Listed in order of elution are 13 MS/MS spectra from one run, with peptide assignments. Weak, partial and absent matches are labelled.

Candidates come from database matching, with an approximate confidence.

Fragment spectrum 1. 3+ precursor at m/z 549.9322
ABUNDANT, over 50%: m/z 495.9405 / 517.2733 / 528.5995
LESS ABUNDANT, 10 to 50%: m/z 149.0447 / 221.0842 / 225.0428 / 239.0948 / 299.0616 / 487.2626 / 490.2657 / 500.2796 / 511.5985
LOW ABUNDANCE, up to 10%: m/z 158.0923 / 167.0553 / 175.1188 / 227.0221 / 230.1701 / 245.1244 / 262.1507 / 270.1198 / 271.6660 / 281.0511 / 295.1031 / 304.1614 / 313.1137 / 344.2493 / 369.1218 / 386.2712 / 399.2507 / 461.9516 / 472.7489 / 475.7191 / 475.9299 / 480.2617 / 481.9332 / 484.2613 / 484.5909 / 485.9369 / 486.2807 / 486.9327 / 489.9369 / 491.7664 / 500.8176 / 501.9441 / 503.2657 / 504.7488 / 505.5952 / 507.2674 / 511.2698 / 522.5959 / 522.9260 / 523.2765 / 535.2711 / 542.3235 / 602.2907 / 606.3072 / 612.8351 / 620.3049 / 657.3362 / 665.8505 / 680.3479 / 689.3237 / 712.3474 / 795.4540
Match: (+229.16)-RSS(+79.97)VRSDAAM(+15.99)SR
Confidence: 55%
Other candidates: (+229.16)-RS(+79.97)SVRSDAAM(+15.99)SR - 40%
Assigned peaks, taking the likeliest candidate: parent-CH4SO(3+) (528.5995); parent-H3PO4(3+) (517.2733); y5-CH4SO (487.2626); b7-H3PO4(2+) (500.2796); y1 (175.1188); y9-CH4SO(2+) (472.7489); b9(2+) (620.3049); y2-NH3 (245.1244); y7-CH4SO (689.3237); b3-H3PO4(2+) (271.6660); b3-H3PO4 (542.3235); y9(2+) (504.7488); y2 (262.1507); b5-H3PO4(2+) (399.2507); b1 (386.2712); whole tag (230.1701); y6-CH4SO (602.2907); y1-NH3 (158.0923)

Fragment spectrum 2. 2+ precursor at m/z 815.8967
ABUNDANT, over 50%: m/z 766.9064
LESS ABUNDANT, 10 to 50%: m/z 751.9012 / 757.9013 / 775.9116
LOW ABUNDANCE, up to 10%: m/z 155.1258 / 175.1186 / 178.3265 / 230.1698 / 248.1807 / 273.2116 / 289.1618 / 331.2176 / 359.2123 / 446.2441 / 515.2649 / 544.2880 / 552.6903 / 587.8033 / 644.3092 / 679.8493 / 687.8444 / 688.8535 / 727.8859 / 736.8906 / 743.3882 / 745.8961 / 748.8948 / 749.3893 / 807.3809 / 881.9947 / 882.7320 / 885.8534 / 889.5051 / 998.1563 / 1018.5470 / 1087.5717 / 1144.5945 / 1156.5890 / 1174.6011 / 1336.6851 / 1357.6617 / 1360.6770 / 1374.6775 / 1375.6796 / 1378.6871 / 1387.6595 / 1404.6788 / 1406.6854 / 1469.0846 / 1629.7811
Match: (+229.16)-ESS(+79.97)ENK(+229.16)ENR
Confidence: 99%
Assigned peaks: parent-H3PO4(2+) (766.9064); whole tag (230.1698); y2 (289.1618); b1 (359.2123); y8-H3PO4 (1174.6011); b8-H3PO4(2+) (679.8493); y8-H3PO4(2+) (587.8033); y7-H3PO4 (1087.5717); b3-H3PO4 (515.2649); y1 (175.1186); b2 (446.2441); y5 (889.5051); b4-H3PO4 (644.3092); y6 (1018.5470); a1 (331.2176); parent-NH3(2+) (807.3809); y7-H3PO4(2+) (544.2880)

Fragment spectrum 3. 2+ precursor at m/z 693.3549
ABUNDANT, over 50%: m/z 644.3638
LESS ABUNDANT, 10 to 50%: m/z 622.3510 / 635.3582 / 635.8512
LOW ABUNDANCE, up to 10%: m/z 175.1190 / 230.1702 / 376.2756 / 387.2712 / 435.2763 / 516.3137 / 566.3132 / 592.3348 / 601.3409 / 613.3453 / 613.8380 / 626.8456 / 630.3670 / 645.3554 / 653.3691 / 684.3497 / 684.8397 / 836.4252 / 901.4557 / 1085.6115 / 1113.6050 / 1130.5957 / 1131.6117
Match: (+229.16)-S(+79.97)TSREELVR
Confidence: 60%
Other candidates: (+229.16)-STS(+79.97)REELVR - 20%; (+229.16)-ST(+79.97)SREELVR - 15%
Assigned peaks, taking the likeliest candidate: parent-H3PO4(2+) (644.3638); y1 (175.1190); whole tag (230.1702); b8-H3PO4 (1113.6050); y4 (516.3137); y3 (387.2712); parent-H2O(2+) (684.3497); y5 (645.3554); parent-NH3(2+) (684.8397); b6-H3PO4 (901.4557)

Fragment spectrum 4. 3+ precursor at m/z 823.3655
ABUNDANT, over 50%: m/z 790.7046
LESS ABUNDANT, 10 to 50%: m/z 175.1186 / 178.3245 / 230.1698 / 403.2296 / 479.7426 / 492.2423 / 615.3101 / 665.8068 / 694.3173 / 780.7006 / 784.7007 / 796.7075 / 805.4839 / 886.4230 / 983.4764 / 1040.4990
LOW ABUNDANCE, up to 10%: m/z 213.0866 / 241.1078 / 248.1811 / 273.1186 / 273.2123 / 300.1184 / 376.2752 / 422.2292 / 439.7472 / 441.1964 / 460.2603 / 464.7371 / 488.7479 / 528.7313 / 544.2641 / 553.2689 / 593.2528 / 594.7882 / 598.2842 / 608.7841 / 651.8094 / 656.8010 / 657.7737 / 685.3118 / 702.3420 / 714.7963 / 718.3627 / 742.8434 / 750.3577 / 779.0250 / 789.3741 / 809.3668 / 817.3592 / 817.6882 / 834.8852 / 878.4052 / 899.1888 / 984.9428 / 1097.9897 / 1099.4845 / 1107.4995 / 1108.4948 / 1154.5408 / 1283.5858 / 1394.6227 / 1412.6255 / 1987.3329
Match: (+229.16)-TEARS(+79.97)SDEENGPPSSPDLDR
Confidence: 50%
Other candidates: (+229.16)-TEARSS(+79.97)DEENGPPSSPDLDR - 45%; (+229.16)-T(+79.97)EARSSDEENGPPSSPDLDR - 5%
Assigned peaks, taking the likeliest candidate: parent-H3PO4(3+) (790.7046); y3 (403.2296); y8 (886.4230); b7-H3PO4(2+) (479.7426); y1 (175.1186); whole tag (230.1698); y9 (983.4764); y10 (1040.4990); b10-H3PO4(2+) (665.8068); y9(2+) (492.2423); y5 (615.3101); b11-H3PO4(2+) (694.3173); b7(2+) (528.7313); b6-H3PO4(2+) (422.2292); b8-H3PO4(2+) (544.2641); parent-NH3(3+) (817.6882); b2 (460.2603); y11 (1154.5408); y6-NH3 (685.3118); b9-H3PO4(2+) (608.7841); y13 (1412.6255); b14-H3PO4(2+) (834.8852); y12 (1283.5858); y7 (789.3741); b12-H3PO4(2+) (742.8434); b15-H3PO4(2+) (878.4052); b8(2+) (593.2528); y6 (702.3420); y13-H2O (1394.6227); parent-H2O(3+) (817.3592); b10(2+) (714.7963); y5-NH3 (598.2842); int(PDLD) (441.1964); y2-NH3 (273.1186); b9(2+) (657.7737); int(SPD) (300.1184); int(PD) (213.0866)

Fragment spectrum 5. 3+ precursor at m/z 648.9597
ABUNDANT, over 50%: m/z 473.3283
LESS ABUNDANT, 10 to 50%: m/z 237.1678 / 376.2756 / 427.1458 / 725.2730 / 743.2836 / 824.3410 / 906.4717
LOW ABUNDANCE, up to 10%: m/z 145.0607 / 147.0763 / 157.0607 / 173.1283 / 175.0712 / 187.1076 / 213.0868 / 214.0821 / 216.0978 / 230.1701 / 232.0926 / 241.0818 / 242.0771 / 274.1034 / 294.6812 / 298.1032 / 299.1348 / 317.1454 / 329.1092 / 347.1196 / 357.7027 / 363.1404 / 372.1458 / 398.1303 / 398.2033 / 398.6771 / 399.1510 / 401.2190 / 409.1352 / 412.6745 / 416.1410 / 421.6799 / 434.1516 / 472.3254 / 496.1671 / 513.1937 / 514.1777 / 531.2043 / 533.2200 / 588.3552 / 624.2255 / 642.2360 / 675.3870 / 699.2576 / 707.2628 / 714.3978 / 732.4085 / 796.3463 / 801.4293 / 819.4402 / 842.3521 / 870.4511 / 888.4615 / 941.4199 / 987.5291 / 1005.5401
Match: (+42.01)-S(+79.97)EGESQTVVSSGSDPK(+229.16)
Confidence: 99%
Assigned peaks: y2 (473.3283); y2(2+) (237.1678); b7-H3PO4 (743.2836); b4-H3PO4 (427.1458); y1 (376.2756); y7 (906.4717); y5 (732.4085); b6-H3PO4 (642.2360); b2-H3PO4 (241.0818); y3 (588.3552); int(DP) (213.0868); whole tag (230.1701); b5-H3PO4 (514.1777); b3-H3PO4 (298.1032); y4 (675.3870); y6 (819.4402); y8 (1005.5401); int(SSG-H2O) (214.0821); y7-H2O (888.4615); int(SQT-H2O) (299.1348); int(SGSD) (347.1196); int(SS) (175.0712); int(SG) (145.0607); b8-H3PO4 (842.3521); int(SS-H2O) (157.0607); int(SQT) (317.1454); int(VS) (187.1076); int(SQ) (216.0978); y8-H2O (987.5291); y3(2+) (294.6812); int(SSG) (232.0926); y6-H2O (801.4293); int(SS-CO) (147.0763); y5-H2O(2+) (357.7027); b9-H3PO4 (941.4199); y5-H2O (714.3978); int(GES) (274.1034); y6-H2O(2+) (401.2190)

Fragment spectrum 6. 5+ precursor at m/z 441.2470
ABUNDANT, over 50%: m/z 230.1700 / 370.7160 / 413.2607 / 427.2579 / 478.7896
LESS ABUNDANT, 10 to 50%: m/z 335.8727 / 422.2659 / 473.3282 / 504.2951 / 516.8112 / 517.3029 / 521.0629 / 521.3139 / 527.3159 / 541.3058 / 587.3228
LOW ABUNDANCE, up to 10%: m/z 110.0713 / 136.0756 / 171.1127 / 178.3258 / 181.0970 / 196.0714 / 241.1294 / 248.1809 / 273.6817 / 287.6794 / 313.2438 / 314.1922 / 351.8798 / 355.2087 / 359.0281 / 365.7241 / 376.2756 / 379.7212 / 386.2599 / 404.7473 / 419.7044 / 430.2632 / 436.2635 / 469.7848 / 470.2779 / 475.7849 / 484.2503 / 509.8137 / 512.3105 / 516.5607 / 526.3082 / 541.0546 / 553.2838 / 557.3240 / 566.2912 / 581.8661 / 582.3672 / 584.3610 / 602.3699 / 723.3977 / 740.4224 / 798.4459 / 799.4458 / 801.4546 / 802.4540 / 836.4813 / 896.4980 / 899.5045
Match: (+229.16)-SRTPS(+79.97)LPTPPTREPK(+229.16)
Confidence: 98%
Assigned peaks: y6(2+) (478.7896); b5-H3PO4(2+) (370.7160); b6-H3PO4(2+) (427.2579); whole tag (230.1700); y7(2+) (527.3159); y2 (473.3282); y1 (376.2756); b8-H3PO4(2+) (526.3082); y6-H2O(2+) (469.7848); y5(2+) (430.2632); y3-H2O (584.3610); b7-H3PO4(2+) (475.7849); y6-NH3(2+) (470.2779); b3-NH3 (557.3240); int(PTRE) (484.2503); b5(2+) (419.7044); b8-H2O(2+) (566.2912); b5-H3PO4 (740.4224); int(RTP) (355.2087); y7(3+) (351.8798); y3 (602.3699); b3(2+) (287.6794)

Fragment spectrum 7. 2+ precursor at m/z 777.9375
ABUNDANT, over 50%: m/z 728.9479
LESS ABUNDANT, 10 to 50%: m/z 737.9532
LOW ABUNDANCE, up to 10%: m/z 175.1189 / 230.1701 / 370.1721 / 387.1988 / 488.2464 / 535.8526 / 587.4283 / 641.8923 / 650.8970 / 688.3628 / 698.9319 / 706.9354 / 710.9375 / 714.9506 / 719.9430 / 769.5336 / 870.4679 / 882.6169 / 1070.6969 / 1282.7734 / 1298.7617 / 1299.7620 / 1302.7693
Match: (+229.16)-K(+229.16)LS(+79.97)ISTPDR
Confidence: 99%
Assigned peaks: parent-H3PO4(2+) (728.9479); y1 (175.1189); b8-H3PO4 (1282.7734); whole tag (230.1701); b3-H3PO4 (769.5336); b1 (587.4283); y3 (387.1988); y6 (688.3628); b8-H3PO4(2+) (641.8923); b6-H3PO4 (1070.6969); y8-H3PO4 (870.4679); b6-H3PO4(2+) (535.8526); b4-H3PO4 (882.6169); y4 (488.2464); y3-NH3 (370.1721)

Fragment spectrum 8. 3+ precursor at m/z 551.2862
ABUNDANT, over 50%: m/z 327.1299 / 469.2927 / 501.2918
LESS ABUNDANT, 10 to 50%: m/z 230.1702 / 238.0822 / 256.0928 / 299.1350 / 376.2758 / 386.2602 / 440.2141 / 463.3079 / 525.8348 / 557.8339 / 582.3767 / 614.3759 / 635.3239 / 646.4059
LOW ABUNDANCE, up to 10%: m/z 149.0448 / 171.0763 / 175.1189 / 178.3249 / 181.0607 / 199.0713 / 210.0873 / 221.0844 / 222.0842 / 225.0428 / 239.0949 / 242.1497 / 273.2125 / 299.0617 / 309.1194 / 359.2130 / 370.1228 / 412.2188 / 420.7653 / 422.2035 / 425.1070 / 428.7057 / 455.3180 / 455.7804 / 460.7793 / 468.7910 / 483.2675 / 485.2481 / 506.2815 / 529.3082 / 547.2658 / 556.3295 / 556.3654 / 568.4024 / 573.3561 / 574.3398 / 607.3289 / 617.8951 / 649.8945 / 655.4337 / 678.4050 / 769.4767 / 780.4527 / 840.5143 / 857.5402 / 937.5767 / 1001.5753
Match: (+42.01)-S(+79.97)SGALLPK(+229.16)PQM(+15.99)R
Confidence: 55%
Other candidates: (+42.01)-SS(+79.97)GALLPK(+229.16)PQM(+15.99)R - 40%
Assigned peaks, taking the likeliest candidate: y6-CH4SO(2+) (469.2927); y6(2+) (501.2918); b4-H3PO4 (327.1299); y7-CH4SO(2+) (525.8348); y8-CH4SO(2+) (582.3767); b3-H3PO4 (256.0928); y10-CH4SO(2+) (646.4059); y7(2+) (557.8339); whole tag (230.1702); b5-H3PO4 (440.2141); y8(2+) (614.3759); y10(2+) (678.4050); y9-CH4SO(2+) (617.8951); y4-CH4SO (483.2675); y4 (547.2658); y6-CH4SO (937.5767); b2-H3PO4 (199.0713); int(LPK(+229.16)) (568.4024); y9(2+) (649.8945); b4 (425.1070); y1 (175.1189); y6 (1001.5753); int(GAL) (242.1497)

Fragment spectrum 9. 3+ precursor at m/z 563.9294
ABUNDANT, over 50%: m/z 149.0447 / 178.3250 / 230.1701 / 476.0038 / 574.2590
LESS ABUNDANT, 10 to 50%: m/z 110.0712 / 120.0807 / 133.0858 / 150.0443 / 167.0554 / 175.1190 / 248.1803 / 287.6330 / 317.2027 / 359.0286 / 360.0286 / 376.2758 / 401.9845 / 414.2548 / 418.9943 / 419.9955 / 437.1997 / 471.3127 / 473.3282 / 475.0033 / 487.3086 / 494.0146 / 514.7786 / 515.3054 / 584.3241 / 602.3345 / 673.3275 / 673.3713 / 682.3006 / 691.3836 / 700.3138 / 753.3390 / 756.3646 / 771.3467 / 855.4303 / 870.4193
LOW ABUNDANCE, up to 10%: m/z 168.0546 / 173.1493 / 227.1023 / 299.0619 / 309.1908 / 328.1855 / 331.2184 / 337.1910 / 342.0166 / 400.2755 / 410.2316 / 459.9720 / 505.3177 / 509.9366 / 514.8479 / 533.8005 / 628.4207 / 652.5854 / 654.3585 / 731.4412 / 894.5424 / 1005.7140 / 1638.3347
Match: (+229.16)-TT(+79.97)TSAVM(+15.99)VHC(+45.99)LR
Confidence: 85%
Other candidates: (+229.16)-TTT(+79.97)SAVM(+15.99)VHC(+45.99)LR - 10%
Assigned peaks, taking the likeliest candidate: whole tag (230.1701); y4 (574.2590); y6-CH4SO (756.3646); immonium H (110.0712); y5 (673.3275); y4(2+) (287.6330); y3 (437.1997); b5-H3PO4 (673.3713); b5-H2O (753.3390); b3-H3PO4 (515.3054); y1 (175.1190); b4-H2O (682.3006); b4-H3PO4 (602.3345); b6 (870.4193); y7-CH4SO (855.4303); b2-H3PO4 (414.2548); b5 (771.3467); b4 (700.3138); b1 (331.2184)

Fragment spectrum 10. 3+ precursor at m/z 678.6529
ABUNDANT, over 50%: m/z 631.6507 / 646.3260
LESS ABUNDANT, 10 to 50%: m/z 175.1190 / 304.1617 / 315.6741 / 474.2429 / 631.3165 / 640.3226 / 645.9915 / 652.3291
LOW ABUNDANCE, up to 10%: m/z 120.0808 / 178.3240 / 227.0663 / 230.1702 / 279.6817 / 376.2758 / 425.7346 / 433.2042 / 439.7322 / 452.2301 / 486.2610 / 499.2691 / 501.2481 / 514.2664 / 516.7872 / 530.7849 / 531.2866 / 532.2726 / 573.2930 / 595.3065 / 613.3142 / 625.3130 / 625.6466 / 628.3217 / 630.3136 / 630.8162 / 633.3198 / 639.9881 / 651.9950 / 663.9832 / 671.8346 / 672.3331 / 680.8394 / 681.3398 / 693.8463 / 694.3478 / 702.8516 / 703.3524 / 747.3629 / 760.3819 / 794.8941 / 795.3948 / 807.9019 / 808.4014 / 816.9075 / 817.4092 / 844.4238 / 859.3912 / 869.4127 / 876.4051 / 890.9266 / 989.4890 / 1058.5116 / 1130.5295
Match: (+229.16)-ERDFTS(+79.97)LENTVEER
Confidence: 95%
Assigned peaks: b9-H3PO4(2+) (652.3291); y2 (304.1617); parent-H3PO4(3+) (645.9915); b3(2+) (315.6741); y1 (175.1190); b6-H3PO4(2+) (474.2429); y6 (747.3629); whole tag (230.1702); y7 (876.4051); b3-NH3 (613.3142); y5 (633.3198); y8 (989.4890); b12-H3PO4(2+) iso1 (817.4092); immonium F (120.0808); y4 (532.2726); y9-H3PO4 (1058.5116); b10-H3PO4(2+) iso1 (703.3524); y3 (433.2042); b7-H3PO4(2+) iso1 (531.2866); b8-H3PO4(2+) (595.3065); b7-H3PO4(2+) (530.7849); b10-H3PO4(2+) (702.8516); b4-NH3 (760.3819); b12-H3PO4(2+) (816.9075); y4-H2O (514.2664); b5(2+) (439.7322)

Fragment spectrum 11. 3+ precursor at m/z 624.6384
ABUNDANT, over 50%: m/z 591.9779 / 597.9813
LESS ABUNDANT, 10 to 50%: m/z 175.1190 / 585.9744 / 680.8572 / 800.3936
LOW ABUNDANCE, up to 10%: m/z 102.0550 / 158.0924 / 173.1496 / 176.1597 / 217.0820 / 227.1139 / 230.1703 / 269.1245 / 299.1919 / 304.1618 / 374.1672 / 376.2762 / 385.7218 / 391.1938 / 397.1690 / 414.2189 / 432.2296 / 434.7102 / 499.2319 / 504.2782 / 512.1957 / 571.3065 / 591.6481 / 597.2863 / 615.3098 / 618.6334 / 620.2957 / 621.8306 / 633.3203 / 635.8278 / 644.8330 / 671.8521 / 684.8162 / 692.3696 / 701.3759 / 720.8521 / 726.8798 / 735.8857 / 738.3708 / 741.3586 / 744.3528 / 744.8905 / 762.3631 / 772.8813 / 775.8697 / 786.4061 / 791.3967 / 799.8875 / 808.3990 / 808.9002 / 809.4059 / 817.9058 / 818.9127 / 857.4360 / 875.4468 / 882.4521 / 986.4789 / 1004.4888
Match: (+229.16)-S(+79.97)DLSRELEEISER
Confidence: 99%
Assigned peaks: parent-H3PO4(3+) (591.9779); y11(2+) (680.8572); y1 (175.1190); y6 (762.3631); y5 (633.3203); y4 (504.2782); b9(2+) (684.8162); b2-H3PO4 (414.2189); y8 (1004.4888); b2 (512.1957); y7 (875.4468); parent-H2O(3+) (618.6334); b9-H3PO4(2+) (635.8278); whole tag (230.1703); y3 (391.1938); y12(2+) (738.3708); y11-H2O(2+) (671.8521); b8(2+) (620.2957); b8-H3PO4(2+) (571.3065); b11-H2O(2+) (775.8697); b11-H3PO4(2+) (735.8857); y1-NH3 (158.0924); y6-H2O (744.3528); y3-NH3 (374.1672); immonium E (102.0550); y5-H2O (615.3098); b5-H3PO4(2+) (385.7218); y8-H2O (986.4789); b10(2+) (741.3586); b5(2+) (434.7102); b10-H3PO4(2+) (692.3696); y7-H2O (857.4360); int(SE) (217.0820); b1 (397.1690); b6(2+) (499.2319); y2 (304.1618); a3 (597.2863)

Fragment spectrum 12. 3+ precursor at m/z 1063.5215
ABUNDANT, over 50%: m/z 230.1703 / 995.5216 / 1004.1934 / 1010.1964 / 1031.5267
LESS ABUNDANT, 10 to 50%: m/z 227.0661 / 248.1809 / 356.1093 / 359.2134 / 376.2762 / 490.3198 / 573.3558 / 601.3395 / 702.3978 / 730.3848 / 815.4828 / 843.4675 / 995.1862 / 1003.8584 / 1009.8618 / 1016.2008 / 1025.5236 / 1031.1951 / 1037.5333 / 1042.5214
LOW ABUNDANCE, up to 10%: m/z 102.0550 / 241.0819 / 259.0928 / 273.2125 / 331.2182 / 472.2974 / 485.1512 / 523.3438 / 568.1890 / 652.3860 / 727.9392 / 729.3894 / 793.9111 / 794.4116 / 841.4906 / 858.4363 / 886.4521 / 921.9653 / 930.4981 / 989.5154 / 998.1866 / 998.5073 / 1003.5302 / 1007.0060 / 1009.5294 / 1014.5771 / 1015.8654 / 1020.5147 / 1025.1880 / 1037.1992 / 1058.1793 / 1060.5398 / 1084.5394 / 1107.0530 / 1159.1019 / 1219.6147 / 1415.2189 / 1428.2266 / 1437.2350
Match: (+229.16)-ELEEISERLEEAGGATS(+79.97)AQIEM(+15.99)NK(+229.16)
Confidence: 75%
Other candidates: (+229.16)-ELEEISERLEEAGGAT(+79.97)SAQIEM(+15.99)NK(+229.16) - 25%
Assigned peaks, taking the likeliest candidate: whole tag (230.1703); y1 (376.2762); b1 (359.2134); b4 (730.3848); b18-H3PO4(2+) (1042.5214); b5 (843.4675); y5-CH4SO (815.4828); y3-CH4SO (573.3558); y4-CH4SO (702.3978); y2 (490.3198); b3 (601.3395); b11(2+) iso1 (794.4116); b10(2+) (729.3894); a1 (331.2182); b15(2+) (921.9653); b11(2+) (793.9111); b17-H3PO4(2+) (1007.0060); b2 (472.2974); b14(2+) (886.4521); y7-CH4SO (1014.5771); b6 (930.4981); immonium E (102.0550)

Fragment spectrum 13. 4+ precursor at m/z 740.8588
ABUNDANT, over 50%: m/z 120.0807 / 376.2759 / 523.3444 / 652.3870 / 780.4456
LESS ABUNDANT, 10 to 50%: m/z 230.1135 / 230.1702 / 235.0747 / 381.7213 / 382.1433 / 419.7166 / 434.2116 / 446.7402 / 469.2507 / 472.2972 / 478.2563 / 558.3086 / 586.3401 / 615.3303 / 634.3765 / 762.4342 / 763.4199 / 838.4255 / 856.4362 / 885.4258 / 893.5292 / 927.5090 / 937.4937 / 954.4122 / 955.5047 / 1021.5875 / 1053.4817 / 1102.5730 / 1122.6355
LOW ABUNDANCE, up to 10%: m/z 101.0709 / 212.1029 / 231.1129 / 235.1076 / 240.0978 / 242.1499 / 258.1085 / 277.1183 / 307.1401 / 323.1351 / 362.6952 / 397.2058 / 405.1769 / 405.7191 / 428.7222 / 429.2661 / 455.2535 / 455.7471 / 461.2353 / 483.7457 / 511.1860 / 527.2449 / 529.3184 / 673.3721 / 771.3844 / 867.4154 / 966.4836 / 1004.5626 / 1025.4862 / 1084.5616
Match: (+229.16)-IEGGSS(+79.97)NVFSM(+15.99)FEQTQIQEFK(+229.16)
Confidence: 90%
Other candidates: (+229.16)-IEGGS(+79.97)SNVFSM(+15.99)FEQTQIQEFK(+229.16) - 10%
Assigned peaks, taking the likeliest candidate: y2 (523.3444); y3 (652.3870); y4 (780.4456); y1 (376.2759); immonium F (120.0807); b7-H3PO4 (856.4362); y5 (893.5292); b4 (586.3401); y4-NH3 (763.4199); b8-H3PO4 (955.5047); whole tag (230.1702); b8 (1053.4817); y4-H2O(2+) (381.7213); b7 (954.4122); int(QT) (230.1135); y3-H2O (634.3765); b2 (472.2972); y6 (1021.5875); int(FSM(+15.99)) (382.1433); b9-H3PO4 (1102.5730); y4-H2O (762.4342); int(SM(+15.99)) (235.0747); y7 (1122.6355); int(EQ) (258.1085); int(QT-H2O) (212.1029); immonium Q (101.0709); int(FE) (277.1183); int(QI) (242.1499); int(FS) (235.1076); b5 (673.3721); int(FEQ) (405.1769); b3 (529.3184); y6-NH3 (1004.5626); a8 (1025.4862); int(SM(+15.99)FE) (511.1860); int(EQ-H2O) (240.0978)

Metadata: The material is from Mus musculus. Conditions of this sample: strain: C57BL/6J; material: quadriceps muscle; extract: TiO2 phosphopeptide enrichment (acetyl-lysine flow-through); sex: male; mixed groups: young, aged, aged + Corylin, pooled reference. Proteins were digested with trypsin. Run on Orbitrap Fusion Lumos.